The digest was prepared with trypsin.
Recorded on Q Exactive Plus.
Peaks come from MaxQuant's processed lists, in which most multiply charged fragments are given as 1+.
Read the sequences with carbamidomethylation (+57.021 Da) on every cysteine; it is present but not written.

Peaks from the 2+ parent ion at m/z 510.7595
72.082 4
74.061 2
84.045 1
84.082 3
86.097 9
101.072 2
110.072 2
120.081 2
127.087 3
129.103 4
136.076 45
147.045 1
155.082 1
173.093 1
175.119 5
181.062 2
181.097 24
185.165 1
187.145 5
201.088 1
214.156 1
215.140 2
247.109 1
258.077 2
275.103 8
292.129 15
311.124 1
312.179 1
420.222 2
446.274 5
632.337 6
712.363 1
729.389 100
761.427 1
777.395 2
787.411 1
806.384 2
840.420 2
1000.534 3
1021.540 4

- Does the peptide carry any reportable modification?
  No modification to report.

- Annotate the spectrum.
  729.389 [y7], 136.076 [immonium Y], 292.129 [b2], 86.097 [immonium L/I], 275.103 [b2-NH3], 632.337 [y6], 175.119 [y1], 187.145 [int(IT-CO)], 446.274 [y4], 127.087 [int(PG-CO)], 420.222 [y8-H2O 2+], 74.061 [immonium T], 215.140 [int(IT)], 840.420 [y8-NH3], 101.072 [immonium Q], 155.082 [int(PG)], 712.363 [y7-NH3], 84.045 [immonium E-H2O]

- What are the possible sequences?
    YQPGEGITR, probability 99%